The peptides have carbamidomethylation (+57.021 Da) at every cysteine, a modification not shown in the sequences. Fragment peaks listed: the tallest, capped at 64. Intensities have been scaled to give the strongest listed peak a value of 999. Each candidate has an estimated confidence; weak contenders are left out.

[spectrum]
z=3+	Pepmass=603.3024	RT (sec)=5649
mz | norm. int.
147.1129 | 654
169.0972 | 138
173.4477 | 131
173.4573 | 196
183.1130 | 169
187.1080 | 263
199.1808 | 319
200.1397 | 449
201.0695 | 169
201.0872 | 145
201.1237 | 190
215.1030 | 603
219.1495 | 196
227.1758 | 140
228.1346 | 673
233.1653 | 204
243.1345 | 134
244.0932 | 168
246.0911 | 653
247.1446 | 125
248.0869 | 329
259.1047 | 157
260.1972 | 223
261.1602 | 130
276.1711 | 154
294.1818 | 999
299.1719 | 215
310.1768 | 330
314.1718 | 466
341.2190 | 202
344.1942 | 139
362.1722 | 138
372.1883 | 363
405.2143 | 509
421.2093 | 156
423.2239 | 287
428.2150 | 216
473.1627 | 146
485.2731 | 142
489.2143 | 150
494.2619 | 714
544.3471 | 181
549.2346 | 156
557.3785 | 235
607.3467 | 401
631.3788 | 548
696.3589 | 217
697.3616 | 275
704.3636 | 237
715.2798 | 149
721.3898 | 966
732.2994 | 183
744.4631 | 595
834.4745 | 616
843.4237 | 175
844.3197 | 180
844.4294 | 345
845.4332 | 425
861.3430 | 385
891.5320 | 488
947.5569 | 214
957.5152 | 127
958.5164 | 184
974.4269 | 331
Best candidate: MKNDNEELLNLAEFK (almost certain, 99%)
Theoretical neutral mass: 1806.8822 Da
Precursor error: +1.8 ppm
Share of listed intensity explained: 43%
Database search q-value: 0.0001
From protein: Uncharacterized protein (HMPREF0397_1964, D5RFH9)
Precursor neutral mass: 1806.885 Da
Order not shown by the fragments: M1-D4, N5-E6
Peak identities: y1 at 147.1129, y2 at 294.1818, y3 at 423.2239, y4 at 494.2619, y5 at 607.3467, y6 at 721.3898, y7 at 834.4745, y8 at 947.5569, b4 at 489.2143, b6 at 732.2994, b7 at 861.3430, b8 at 974.4269, y2-H2O at 276.1711, y3-H2O at 405.2143, y6-NH3 at 704.3636, b6-NH3 at 715.2798, b7-NH3 at 844.3197, internal NLA at 299.1719, internal LAE at 314.1718, internal LLN at 341.2190, internal NLAE at 428.2150, internal NDNE at 473.1627

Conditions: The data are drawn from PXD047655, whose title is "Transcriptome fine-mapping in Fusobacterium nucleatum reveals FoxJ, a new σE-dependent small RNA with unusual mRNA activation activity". Sample organism: Fusobacterium nucleatum subsp. nucleatum ATCC 23726. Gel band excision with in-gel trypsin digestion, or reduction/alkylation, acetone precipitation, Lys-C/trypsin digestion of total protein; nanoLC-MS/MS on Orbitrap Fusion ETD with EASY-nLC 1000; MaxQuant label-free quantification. Recorded for this sample: strain: ATCC 23726; material: cells; genome: NZ_CP028109.1. The digest was prepared with trypsin. Spectra were acquired by HCD fragmentation; the instrument was Orbitrap Fusion.